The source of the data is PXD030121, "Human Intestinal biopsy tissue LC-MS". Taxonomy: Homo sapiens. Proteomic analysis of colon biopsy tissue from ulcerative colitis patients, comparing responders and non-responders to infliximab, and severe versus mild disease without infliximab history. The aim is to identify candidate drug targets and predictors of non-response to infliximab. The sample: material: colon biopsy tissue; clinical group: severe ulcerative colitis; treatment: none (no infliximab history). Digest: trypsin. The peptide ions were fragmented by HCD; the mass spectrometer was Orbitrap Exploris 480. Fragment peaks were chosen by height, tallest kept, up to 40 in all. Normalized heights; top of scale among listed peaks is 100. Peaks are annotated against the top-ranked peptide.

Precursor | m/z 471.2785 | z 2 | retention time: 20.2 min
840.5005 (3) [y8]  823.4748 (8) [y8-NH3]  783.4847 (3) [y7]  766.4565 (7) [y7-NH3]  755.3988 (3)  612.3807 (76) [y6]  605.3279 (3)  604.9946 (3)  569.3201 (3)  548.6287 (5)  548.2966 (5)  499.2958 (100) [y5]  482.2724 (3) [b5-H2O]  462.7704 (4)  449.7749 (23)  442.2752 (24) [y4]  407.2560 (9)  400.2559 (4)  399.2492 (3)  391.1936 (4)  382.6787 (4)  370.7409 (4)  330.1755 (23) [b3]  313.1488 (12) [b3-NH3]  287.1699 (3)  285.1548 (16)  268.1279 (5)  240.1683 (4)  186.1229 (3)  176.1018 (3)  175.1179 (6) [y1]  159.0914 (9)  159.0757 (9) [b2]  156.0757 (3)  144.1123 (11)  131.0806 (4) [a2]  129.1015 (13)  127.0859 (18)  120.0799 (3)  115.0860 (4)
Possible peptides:
#1 TGK[Carbamyl]LGPGLR - 90%
Mods: carbamylation on K3 | Formula: C40H72N14O12 | Calculated monoisotopic mass: 940.5454 Da | Error: -3.1 ppm | Explained intensity: 62% | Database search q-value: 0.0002 | Observed mass: 940.542 Da | Order not shown by the fragments: P6-L8